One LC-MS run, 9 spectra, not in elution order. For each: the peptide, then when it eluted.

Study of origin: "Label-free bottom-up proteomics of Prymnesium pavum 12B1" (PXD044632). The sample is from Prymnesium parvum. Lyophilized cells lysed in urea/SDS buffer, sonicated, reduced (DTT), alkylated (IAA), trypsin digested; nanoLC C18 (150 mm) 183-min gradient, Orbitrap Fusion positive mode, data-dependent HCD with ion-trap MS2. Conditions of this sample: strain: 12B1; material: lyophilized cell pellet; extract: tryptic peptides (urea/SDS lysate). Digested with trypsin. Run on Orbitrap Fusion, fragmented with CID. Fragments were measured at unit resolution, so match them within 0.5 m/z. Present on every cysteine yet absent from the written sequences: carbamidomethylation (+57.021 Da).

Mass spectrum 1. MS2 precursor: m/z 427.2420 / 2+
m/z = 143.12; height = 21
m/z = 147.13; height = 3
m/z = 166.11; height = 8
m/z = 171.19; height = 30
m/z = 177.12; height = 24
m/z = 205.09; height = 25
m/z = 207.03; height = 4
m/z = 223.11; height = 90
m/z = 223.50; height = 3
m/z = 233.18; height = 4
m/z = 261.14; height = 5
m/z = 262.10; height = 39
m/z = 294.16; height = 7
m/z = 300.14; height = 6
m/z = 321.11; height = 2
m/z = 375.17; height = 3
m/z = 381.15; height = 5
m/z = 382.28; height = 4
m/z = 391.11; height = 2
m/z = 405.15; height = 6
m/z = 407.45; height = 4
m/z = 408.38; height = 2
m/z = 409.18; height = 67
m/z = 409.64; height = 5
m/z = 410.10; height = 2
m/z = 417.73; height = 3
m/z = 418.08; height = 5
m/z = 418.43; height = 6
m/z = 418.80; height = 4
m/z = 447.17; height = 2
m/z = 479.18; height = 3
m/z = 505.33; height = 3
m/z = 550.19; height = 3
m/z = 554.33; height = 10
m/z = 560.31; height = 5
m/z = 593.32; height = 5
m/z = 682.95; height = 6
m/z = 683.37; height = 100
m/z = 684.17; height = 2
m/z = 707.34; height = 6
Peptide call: AVEFIFK (secure, 99%)
What each peak is:
147.13 → y(1)
294.16 → y(2)
554.33 → y(4)
683.37 → y(5)
171.19 → b(2)
300.14 → b(3)
447.17 → b(4)
560.31 → b(5)
707.34 → b(6)
143.12 → a(2)
684.17 → y(5) isotope
tR = 81.3 min

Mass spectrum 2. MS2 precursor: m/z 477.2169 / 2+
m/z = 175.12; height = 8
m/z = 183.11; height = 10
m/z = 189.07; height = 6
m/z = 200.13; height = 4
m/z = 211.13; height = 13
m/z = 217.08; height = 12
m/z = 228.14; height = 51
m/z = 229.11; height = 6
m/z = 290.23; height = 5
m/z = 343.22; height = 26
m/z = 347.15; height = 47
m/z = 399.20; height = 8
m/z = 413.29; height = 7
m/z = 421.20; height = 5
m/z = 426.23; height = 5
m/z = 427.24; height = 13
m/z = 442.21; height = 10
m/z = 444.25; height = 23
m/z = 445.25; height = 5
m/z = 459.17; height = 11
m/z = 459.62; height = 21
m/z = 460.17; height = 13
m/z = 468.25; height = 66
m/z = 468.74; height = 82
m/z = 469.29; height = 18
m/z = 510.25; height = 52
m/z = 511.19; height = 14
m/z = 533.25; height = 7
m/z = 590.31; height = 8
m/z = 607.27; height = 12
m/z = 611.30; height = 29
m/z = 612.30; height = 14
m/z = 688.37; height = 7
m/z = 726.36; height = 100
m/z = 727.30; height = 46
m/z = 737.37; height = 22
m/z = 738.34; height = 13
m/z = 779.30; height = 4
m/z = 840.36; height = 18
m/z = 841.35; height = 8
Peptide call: LNDTYGDR (secure, 99%)
What each peak is:
175.12 → y(1)
290.23 → y(2)
347.15 → y(3)
510.25 → y(4)
611.30 → y(5)
726.36 → y(6)
840.36 → y(7)
228.14 → b(2)
343.22 → b(3)
444.25 → b(4)
607.27 → b(5)
779.30 → b(7)
211.13 → b(2)-NH3
426.23 → b(4)-H2O
427.24 → b(4)-NH3
590.31 → b(5)-NH3
200.13 → a(2)
468.25 → precursor-H2O++
445.25 → b(4) isotope
511.19 → y(4) isotope
612.30 → y(5) isotope
727.30 → y(6) isotope
841.35 → y(7) isotope
tR = 21.6 min

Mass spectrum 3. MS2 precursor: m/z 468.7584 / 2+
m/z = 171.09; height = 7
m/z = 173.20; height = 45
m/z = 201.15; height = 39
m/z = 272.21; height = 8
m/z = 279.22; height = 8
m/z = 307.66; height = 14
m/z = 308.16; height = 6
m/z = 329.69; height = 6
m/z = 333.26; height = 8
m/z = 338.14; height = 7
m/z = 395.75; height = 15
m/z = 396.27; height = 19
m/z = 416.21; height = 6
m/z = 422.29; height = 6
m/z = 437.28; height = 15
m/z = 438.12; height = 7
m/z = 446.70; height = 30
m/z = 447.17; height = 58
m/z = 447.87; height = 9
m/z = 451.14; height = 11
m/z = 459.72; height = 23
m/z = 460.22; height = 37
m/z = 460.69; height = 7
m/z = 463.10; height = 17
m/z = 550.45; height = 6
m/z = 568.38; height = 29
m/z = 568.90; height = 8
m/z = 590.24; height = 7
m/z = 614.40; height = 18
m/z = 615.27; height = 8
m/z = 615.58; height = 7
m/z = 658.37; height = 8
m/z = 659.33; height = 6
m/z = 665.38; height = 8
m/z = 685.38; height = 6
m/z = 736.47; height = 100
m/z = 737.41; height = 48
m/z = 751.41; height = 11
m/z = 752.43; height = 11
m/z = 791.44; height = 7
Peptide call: TVADIVYR (secure, 99%)
What each peak is:
338.14 → y(2)
437.28 → y(3)
550.45 → y(4)
665.38 → y(5)
333.26 → y(5)++
736.47 → y(6)
201.15 → b(2)
272.21 → b(3)
173.20 → a(2)
459.72 → precursor-H2O++
737.41 → y(6) isotope
tR = 54.9 min

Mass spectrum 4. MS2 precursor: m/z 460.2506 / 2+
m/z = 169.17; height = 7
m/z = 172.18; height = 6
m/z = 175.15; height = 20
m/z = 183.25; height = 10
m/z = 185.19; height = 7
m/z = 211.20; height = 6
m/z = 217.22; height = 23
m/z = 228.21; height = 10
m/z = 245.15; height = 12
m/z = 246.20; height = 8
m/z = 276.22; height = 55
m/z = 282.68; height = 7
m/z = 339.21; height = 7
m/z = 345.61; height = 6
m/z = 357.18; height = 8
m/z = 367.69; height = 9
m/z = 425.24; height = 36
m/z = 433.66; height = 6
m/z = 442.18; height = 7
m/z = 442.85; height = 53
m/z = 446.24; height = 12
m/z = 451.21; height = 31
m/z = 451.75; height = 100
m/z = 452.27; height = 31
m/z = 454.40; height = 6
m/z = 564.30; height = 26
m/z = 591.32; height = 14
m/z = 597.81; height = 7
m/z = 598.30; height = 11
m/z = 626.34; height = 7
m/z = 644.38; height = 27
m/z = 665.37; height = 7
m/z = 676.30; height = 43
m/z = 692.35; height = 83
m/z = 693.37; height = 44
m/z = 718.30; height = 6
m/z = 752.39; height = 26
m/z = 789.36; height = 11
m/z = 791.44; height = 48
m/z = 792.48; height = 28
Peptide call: KVTWETR (secure, 99%)
What each peak is:
175.15 → y(1)
276.22 → y(2)
591.32 → y(4)
692.35 → y(5)
791.44 → y(6)
228.21 → b(2)
644.38 → b(5)
211.20 → b(2)-NH3
626.34 → b(5)-H2O
451.75 → precursor-H2O++
693.37 → y(5) isotope
792.48 → y(6) isotope
tR = 22.1 min

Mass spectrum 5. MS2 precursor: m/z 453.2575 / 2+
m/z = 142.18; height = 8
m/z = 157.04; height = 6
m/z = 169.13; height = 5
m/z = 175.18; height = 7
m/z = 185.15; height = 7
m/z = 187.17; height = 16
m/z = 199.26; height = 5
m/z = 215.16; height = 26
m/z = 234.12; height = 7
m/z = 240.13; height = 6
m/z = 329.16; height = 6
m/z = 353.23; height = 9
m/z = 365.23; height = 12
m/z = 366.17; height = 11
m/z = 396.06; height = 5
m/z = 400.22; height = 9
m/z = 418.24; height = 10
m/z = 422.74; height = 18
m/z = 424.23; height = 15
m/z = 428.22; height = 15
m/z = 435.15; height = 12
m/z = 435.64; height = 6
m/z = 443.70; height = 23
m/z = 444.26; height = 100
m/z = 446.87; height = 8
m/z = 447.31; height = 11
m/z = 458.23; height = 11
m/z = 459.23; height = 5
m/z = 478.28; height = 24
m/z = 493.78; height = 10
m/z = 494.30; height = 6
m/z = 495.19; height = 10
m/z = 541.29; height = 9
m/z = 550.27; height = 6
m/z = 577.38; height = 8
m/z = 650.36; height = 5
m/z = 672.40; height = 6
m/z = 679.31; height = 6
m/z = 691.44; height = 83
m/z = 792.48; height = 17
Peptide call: LTNVLMSK (secure, 99%)
What each peak is:
234.12 → y(2)
365.23 → y(3)
478.28 → y(4)
577.38 → y(5)
691.44 → y(6)
792.48 → y(7)
215.16 → b(2)
329.16 → b(3)
428.22 → b(4)
541.29 → b(5)
672.40 → b(6)
187.17 → a(2)
444.26 → precursor-H2O++
tR = 50.1 min

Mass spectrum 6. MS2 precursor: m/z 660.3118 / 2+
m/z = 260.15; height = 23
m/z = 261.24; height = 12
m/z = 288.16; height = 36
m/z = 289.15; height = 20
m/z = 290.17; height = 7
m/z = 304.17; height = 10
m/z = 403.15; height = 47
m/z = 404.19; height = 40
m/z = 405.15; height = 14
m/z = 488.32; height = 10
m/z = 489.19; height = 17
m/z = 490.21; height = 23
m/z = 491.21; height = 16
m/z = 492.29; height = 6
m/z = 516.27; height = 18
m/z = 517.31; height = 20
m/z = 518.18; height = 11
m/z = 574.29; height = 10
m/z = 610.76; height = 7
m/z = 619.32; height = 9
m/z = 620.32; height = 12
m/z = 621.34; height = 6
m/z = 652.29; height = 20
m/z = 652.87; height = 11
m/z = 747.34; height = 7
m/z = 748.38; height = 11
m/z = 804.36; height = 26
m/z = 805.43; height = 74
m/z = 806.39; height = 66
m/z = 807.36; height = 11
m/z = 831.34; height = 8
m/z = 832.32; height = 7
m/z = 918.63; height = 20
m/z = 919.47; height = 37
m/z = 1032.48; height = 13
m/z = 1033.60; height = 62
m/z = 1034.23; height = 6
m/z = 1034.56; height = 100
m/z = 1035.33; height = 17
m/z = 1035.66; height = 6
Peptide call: TWDIGQESVER (secure, 99%)
What each peak is:
304.17 → y(2)
490.21 → y(4)
619.32 → y(5)
747.34 → y(6)
804.36 → y(7)
1032.48 → y(9)
288.16 → b(2)
516.27 → b(4)
260.15 → a(2)
488.32 → a(4)
403.15 → b(3) or y(3)
652.29 → precursor-NH3++
tR = 68.2 min

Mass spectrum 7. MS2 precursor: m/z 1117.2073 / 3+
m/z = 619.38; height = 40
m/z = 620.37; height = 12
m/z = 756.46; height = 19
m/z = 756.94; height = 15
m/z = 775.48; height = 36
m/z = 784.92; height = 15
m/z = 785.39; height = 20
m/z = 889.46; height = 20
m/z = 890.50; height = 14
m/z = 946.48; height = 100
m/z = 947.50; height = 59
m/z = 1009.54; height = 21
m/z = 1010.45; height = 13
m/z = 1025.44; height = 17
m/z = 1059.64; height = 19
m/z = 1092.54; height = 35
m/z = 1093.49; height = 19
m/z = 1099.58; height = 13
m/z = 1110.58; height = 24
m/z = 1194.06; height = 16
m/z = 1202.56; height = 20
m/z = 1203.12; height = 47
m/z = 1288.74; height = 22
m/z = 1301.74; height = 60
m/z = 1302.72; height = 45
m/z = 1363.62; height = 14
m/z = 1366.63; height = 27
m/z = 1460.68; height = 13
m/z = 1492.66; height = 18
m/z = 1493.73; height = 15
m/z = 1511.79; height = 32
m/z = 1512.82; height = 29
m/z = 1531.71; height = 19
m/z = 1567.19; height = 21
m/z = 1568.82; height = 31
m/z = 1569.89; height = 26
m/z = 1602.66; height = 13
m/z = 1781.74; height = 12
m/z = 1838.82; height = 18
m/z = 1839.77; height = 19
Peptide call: TPGHPEFGWTPGVESTTGPLGQGIGNGVGMAAAAK (secure, 99%)
What each peak is:
775.48 → y(9)
889.46 → y(10)
946.48 → y(11)
1059.64 → y(12)
1301.74 → y(15)
1511.79 → y(17)
756.46 → y(17)++
1568.82 → y(18)
785.39 → y(18)++
1009.54 → b(9)
1110.58 → b(10)
1363.62 → b(13)
1492.66 → b(14)
1781.74 → b(17)
1838.82 → b(18)
1025.44 → b(20)++
1202.56 → b(24)++
1460.68 → b(30)++
1531.71 → b(32)++
1602.66 → b(34)++
1099.58 → y(13)-NH3
1092.54 → b(10)-H2O
619.38 → y(7) or b(6)
1366.63 → y(29)++ or b(28)++
1567.19 → b(33)++ or y(33)-H2O++
890.50 → y(10) isotope
947.50 → y(11) isotope
1010.45 → b(9) isotope
1093.49 → b(10)-H2O isotope
1302.72 → y(15) isotope
1493.73 → b(14) isotope
1512.82 → y(17) isotope
1569.89 → y(18) isotope
1839.77 → b(18) isotope
tR = 100.3 min

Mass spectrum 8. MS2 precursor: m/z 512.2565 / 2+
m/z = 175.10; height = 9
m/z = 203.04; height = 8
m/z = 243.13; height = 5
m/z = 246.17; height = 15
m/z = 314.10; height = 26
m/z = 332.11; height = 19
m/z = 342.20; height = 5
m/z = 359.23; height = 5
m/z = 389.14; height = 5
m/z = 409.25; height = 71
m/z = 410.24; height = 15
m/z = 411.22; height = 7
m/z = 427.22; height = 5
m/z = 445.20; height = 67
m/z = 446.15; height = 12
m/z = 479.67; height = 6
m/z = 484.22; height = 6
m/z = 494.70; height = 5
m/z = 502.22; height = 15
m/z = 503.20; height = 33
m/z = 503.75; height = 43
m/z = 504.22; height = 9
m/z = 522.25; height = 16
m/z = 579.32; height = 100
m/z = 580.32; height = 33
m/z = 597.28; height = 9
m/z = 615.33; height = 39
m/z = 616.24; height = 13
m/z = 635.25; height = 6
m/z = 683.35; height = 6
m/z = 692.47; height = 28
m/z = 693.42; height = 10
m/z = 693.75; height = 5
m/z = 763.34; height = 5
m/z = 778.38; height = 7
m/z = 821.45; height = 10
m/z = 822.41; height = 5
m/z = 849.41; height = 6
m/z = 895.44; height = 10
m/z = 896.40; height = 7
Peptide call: DSELGIYAR (secure, 99%)
What each peak is:
246.17 → y(2)
409.25 → y(3)
522.25 → y(4)
579.32 → y(5)
692.47 → y(6)
821.45 → y(7)
203.04 → b(2)
332.11 → b(3)
445.20 → b(4)
502.22 → b(5)
615.33 → b(6)
778.38 → b(7)
849.41 → b(8)
314.10 → b(3)-H2O
427.22 → b(4)-H2O
484.22 → b(5)-H2O
597.28 → b(6)-H2O
175.10 → y(1) or a(2)
503.20 → precursor-H2O++
410.24 → y(3) isotope
446.15 → b(4) isotope
580.32 → y(5) isotope
616.24 → b(6) isotope
693.42 → y(6) isotope
822.41 → y(7) isotope
tR = 58.7 min

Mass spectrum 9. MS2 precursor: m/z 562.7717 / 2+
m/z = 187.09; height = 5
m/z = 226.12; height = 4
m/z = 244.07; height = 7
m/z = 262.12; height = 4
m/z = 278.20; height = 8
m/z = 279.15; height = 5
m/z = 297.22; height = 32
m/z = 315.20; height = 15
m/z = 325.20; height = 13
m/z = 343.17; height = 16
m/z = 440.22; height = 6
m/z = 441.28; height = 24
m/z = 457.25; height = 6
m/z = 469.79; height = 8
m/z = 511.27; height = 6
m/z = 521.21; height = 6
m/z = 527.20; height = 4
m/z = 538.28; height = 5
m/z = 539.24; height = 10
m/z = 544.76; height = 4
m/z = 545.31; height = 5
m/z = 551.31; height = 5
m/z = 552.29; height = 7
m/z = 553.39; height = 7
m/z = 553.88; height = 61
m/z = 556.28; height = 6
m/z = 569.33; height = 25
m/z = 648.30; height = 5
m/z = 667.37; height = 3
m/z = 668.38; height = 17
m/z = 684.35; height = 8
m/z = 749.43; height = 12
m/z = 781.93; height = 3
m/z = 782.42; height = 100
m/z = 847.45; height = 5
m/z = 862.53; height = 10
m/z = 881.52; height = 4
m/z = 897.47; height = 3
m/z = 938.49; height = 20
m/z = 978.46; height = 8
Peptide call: ADGVNVQYMK (secure, 99%)
What each peak is:
278.20 → y(2)
441.28 → y(3)
569.33 → y(4)
668.38 → y(5)
782.42 → y(6)
881.52 → y(7)
938.49 → y(8)
469.79 → y(8)++
527.20 → y(9)++
187.09 → b(2)
244.07 → b(3)
343.17 → b(4)
457.25 → b(5)
556.28 → b(6)
684.35 → b(7)
847.45 → b(8)
978.46 → b(9)
551.31 → y(4)-H2O
552.29 → y(4)-NH3
226.12 → b(3)-H2O
325.20 → b(4)-H2O
440.22 → b(5)-NH3
538.28 → b(6)-H2O
539.24 → b(6)-NH3
667.37 → b(7)-NH3
315.20 → a(4)
553.88 → precursor-H2O++
tR = 49.0 min